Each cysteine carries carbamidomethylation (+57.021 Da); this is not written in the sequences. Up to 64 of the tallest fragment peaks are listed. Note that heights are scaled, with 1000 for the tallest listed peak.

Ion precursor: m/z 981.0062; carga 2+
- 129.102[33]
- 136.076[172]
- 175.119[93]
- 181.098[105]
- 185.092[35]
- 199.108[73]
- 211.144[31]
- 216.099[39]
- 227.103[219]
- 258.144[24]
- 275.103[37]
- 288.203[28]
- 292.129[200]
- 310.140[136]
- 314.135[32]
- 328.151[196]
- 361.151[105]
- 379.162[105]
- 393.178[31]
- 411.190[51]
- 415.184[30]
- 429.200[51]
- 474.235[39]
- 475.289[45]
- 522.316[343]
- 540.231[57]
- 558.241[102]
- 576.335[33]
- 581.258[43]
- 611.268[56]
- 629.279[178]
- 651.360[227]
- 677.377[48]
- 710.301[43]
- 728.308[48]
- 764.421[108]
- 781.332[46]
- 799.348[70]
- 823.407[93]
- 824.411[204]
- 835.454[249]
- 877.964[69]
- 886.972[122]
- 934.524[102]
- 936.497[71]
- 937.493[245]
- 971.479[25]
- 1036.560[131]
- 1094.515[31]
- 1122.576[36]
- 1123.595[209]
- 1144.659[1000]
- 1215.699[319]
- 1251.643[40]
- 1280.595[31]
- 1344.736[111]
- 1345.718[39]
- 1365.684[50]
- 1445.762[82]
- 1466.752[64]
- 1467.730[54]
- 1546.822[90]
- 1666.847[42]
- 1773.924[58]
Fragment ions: 475.289 [y4+] | 576.335 [y5+] | 677.377 [y6+] | 764.421 [y7+] | 835.454 [y8+] | 934.524 [y9+] | 1144.659 [y11+] | 1215.699 [y12+] | 1344.736 [y13+] | 1546.822 [y15+] | 886.972 [y17++] | 415.184 [b4+] | 129.102 [y1-H2O+] | 877.964 [y17-H2O++] | 728.308 [b7-H2O+] | 799.348 [b8-H2O+] | 258.144 [a3+] | 310.140 [int(PET-H2O)] | 314.135 [int(SPE)] | 328.151 [int(PET)] | 429.200 [int(PETT)] | 558.241 [int(PETTE)] | 629.279 [int(PETTEA)]
Possible sequences:
1. TSPETTEAPLVASTTSLQK	very high, 99%
Share of listed intensity explained: 46%
Bonds covered: 11 of 18
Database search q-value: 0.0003
From protein: Uncharacterized protein (Tb05.1P6.640, Q57ZQ5)
Position in protein: 145-163
Protein's organism: Trypanosoma brucei
Neutral mass: 1959.998 Da

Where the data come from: The sample analysed here came from Trypanosoma brucei. The study asks which proteins lie close to the flagellar tip protein CARP3, which is needed for social motility and tsetse fly salivary gland colonization in Trypanosoma brucei. The protein sample was treated with trypsin for digestion. The experiment used Q Exactive as its mass spectrometer. Where isotope peaks gave a fragment's charge, it was converted to its singly charged m/z.